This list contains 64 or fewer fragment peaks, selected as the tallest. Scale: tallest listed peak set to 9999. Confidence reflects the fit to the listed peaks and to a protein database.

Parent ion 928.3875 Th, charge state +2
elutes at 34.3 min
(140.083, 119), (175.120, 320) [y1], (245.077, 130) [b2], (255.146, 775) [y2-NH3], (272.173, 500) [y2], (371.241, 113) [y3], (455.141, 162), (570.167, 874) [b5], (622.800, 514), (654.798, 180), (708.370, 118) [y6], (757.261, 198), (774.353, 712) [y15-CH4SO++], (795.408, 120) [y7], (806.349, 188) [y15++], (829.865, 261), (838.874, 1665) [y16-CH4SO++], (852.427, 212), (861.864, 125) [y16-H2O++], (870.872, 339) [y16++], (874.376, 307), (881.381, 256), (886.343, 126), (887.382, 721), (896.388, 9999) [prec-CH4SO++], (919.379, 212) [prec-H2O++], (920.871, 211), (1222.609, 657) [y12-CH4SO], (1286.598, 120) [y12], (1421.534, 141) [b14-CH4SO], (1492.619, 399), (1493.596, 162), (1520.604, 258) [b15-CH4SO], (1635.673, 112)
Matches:
- DESTDSGLSM[Oxidation]SSYSVPR with a sodium ion in place of a proton (+21.982 Da) (unlocalised) (probable)
Organism: Homo sapiens
Precursor neutral mass: 1854.760 Da

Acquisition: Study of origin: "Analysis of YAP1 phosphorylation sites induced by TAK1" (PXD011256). The biological material was derived from Homo sapiens. Conditions of this sample: strain: HEK293T; material: cells; genotype: Flag-YAP with HA-TAK1 overexpression; extract: anti-Flag immunoprecipitate (YAP). Peptides were generated by digestion with trypsin. Tandem mass spectra were obtained on LTQ Orbitrap Elite by means of HCD fragmentation.